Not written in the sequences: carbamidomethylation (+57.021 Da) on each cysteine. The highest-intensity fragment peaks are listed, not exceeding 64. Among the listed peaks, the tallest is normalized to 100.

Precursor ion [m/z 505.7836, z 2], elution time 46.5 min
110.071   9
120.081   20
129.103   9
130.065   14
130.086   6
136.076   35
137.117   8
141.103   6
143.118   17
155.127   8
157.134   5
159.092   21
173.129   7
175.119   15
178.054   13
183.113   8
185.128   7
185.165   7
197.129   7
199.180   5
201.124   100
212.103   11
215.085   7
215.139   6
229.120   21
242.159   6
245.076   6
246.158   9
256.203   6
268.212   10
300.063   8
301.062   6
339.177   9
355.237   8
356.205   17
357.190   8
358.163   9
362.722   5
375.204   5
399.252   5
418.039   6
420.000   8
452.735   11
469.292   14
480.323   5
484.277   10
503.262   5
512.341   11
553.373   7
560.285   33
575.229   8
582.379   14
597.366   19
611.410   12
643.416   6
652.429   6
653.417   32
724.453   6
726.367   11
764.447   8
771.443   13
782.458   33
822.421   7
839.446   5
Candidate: DLEALLNSK[+8.0142] (confident, 99%)
Modifications: a heavy SILAC label on K9 | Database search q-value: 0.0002 | Protein: Prelamin-A/C (LMNA, P02545) | Position in protein: 136-144 | Protein's organism: Homo sapiens | Measured neutral mass: 1009.553 Da | Order not shown by the fragments: D1-L2
Annotation:
110.071   9 ?
120.081   20 ?
129.103   9 ?
130.065   14 ?
130.086   6 ?
136.076   35 ?
137.117   8 y1-H2O+
141.103   6 ?
143.118   17 ?
155.127   8 y1+
157.134   5 ?
159.092   21 ?
173.129   7 ?
175.119   15 ?
178.054   13 ?
183.113   8 ?
185.128   7 ?
185.165   7 ?
197.129   7 ?
199.180   5 ?
201.124   100 a2+
212.103   11 ?
215.085   7 ?
215.139   6 ?
229.120   21 b2+
242.159   6 y2+
245.076   6 ?
246.158   9 ?
256.203   6 ?
268.212   10 ?
300.063   8 ?
301.062   6 ?
339.177   9 y3-NH3+
355.237   8 ?
356.205   17 y3+
357.190   8 ?
358.163   9 b3+
362.722   5 ?
375.204   5 ?
399.252   5 ?
418.039   6 ?
420.000   8 ?
452.735   11 ?
469.292   14 y4+
480.323   5 ?
484.277   10 ?
503.262   5 ?
512.341   11 ?
553.373   7 ?
560.285   33 ?
575.229   8 ?
582.379   14 y5+
597.366   19 ?
611.410   12 ?
643.416   6 ?
652.429   6 ?
653.417   32 y6+
724.453   6 ?
726.367   11 ?
764.447   8 y7-H2O+
771.443   13 ?
782.458   33 y7+
822.421   7 ?
839.446   5 ?

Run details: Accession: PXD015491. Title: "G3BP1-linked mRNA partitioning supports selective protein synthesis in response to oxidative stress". Species: Homo sapiens. Experimental condition: strain: PC-3; material: cells; extract: streptavidin pull-down of APEX-biotinylated proteins; silac mix: light empty-vector APEX control and heavy APEX-G3BP1. The proteins underwent trypsin digestion. Spectra were acquired by HCD fragmentation; the instrument was Orbitrap Fusion Lumos.